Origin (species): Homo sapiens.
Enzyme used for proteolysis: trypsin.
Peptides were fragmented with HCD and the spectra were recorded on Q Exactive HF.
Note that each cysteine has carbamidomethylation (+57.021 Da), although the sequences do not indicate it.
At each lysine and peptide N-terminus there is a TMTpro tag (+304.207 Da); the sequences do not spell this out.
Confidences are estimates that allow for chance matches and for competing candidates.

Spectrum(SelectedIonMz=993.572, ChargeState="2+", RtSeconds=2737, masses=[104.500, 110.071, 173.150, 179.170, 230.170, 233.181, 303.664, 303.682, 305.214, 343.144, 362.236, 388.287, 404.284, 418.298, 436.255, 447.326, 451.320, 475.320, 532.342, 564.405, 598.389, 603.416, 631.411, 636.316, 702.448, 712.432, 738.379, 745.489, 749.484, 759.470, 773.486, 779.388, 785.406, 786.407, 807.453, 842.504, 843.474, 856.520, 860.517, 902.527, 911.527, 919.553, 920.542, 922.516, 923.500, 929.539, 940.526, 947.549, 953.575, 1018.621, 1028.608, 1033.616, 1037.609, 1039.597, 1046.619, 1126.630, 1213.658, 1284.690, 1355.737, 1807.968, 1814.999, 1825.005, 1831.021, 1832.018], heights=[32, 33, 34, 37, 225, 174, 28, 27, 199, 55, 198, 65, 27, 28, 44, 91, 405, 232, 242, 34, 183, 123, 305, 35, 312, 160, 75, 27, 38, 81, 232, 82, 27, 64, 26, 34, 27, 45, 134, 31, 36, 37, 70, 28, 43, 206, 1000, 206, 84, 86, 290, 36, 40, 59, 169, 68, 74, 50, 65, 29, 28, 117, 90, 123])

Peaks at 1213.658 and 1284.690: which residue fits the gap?
Gap: 71.032 | Match: alanine (A) | Residue mass: 71.037

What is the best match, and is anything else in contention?
GIGVAASSVPMNFK
Estimated probability: 99%

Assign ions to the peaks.
305.214 tag ion, 343.144 internal PMN, 362.236 b1, 447.326 a2, 451.320 y1, 475.320 b2, 532.342 b3, 598.389 y2, 603.416 a4, 631.411 b4, 702.448 b5, 712.432 y3, 745.489 a6, 773.486 b6, 842.504 b7-H2O, 843.474 y4, 860.517 b7, 919.553 a8, 923.500 y5-NH3, 929.539 b8-H2O, 940.526 y5, 947.549 b8, 1018.621 a9, 1028.608 b9-H2O, 1039.597 y6, 1046.619 b9, 1126.630 y7, 1213.658 y8, 1284.690 y9, 1355.737 y10

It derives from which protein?
Tuftelin-interacting protein 11 (TFIP11, Q9UBB9), residues 761 to 774.

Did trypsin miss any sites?
The peptide contains none.

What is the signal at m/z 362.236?
The peak at m/z 362.236 is assigned to b1, which represents the first residue (G), charge 1+.

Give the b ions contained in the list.
b1, b2, b3, b4, b5, b6, b7, b8 and b9.